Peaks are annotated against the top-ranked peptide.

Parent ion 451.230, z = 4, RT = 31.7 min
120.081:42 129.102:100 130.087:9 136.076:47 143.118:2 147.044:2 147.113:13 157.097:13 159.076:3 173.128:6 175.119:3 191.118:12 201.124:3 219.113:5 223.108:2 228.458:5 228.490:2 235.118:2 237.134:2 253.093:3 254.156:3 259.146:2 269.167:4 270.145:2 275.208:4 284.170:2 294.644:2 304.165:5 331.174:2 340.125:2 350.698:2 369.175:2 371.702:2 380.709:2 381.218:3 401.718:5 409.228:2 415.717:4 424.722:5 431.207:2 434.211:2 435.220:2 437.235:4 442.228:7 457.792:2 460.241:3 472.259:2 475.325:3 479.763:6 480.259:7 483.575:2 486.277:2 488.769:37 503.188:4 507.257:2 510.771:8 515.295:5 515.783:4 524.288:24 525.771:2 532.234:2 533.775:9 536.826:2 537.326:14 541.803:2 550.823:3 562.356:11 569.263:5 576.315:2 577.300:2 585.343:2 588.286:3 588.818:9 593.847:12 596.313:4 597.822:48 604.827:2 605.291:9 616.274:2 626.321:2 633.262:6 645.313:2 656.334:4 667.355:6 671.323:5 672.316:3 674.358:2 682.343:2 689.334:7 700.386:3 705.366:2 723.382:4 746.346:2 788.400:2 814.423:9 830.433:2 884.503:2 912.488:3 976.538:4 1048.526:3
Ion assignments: {"y1 +K": 147.113, "y4 +PHR": 537.326, "y4++": 269.167, "y5 +Y": 700.386, "y5++": 350.698, "y8++ +ASL": 486.277, "y12+++": 472.259, "b4": 503.188, "b5 +L": 616.274, "y1-H2O": 129.102, "y1-NH3": 130.087, "a2": 223.108, "Y immonium": 136.076}
Best candidate: SYHDLSQASLYPHRK
Probability: 98%
Modified residues: none
Elemental formula: C80H120N24O24
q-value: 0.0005
Taxon: Homo sapiens
Observed mass: 1800.891 Da
Order not shown by the fragments: S1-H3, S6-Q7, A8-L10, P12-R14

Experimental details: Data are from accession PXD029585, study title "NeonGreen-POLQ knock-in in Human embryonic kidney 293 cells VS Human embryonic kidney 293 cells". The sample was prepared from Homo sapiens. Sample details: strain: HEK-293T; material: nuclear extract; extract: mNeonGreen-Trap immunoprecipitation. Digest: trypsin. Measured on Orbitrap Exploris 480 (HCD).